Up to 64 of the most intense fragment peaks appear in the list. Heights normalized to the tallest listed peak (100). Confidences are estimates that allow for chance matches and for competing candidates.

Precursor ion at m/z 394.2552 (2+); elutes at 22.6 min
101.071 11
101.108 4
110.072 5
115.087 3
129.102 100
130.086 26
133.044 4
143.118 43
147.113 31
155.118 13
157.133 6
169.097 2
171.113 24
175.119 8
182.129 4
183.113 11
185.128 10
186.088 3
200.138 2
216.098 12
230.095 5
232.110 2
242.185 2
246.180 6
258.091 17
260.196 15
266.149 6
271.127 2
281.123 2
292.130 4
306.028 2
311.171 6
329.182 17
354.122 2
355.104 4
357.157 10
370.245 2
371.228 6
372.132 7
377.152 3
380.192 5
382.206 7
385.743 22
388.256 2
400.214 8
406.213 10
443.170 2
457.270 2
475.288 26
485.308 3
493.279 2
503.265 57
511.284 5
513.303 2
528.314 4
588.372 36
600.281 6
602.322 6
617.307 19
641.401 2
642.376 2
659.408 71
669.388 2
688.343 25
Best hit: KALSQLK
Probability correct: 99%
Mods: none
Bonds covered: 6 of 6
Protein match: Glycerate kinase (GLYCTK, Q8IVS8)
Protein positions: 217-223
Neutral mass: 786.496 Da
Order not fixed by the main ion series: none
Labelled peaks: y1 +K (147.113) | y2 +L (260.196) | y3 +Q (388.256) | y4 +S (475.288) | y5 +L (588.372) | y6 +A (659.408) | b2 +KA (200.138) | b5 +LSQ (528.314) | b6 +L (641.401) | y1-H2O (129.102) | y1-NH3 (130.086) | y2-H2O (242.185) | y3-H2O (370.245) | y3-NH3 (371.228) | y6-NH3 (642.376) | b2-H2O (182.129) | b2-NH3 (183.113) | b5-NH3 (511.284) | a1 (101.108) | precursor-NH3++ (385.743) | LSQ-H2O internal (311.171) | LSQ internal (329.182) | Q immonium (101.071)
Likely interfering peptide: VANPC[+57.0215]VK (2+), giving b2 (171.113) | y2 (246.180) | b4 (382.206) | y3 (406.213) | y4 (503.265) | y5 (617.307) | y6 (688.343)

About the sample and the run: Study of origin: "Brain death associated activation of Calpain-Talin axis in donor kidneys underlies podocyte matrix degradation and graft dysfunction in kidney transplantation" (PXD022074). The origin of the sample is Homo sapiens. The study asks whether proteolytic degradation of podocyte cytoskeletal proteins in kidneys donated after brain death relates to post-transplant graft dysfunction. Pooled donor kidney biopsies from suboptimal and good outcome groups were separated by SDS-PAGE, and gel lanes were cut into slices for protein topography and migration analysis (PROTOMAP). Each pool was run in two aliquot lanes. Recorded for this sample: run type: fraction series; material: kidney cortex biopsy, pooled; fraction: gel slice 13. Digestion was done with trypsin. The experiment used Q Exactive HF as its mass spectrometer.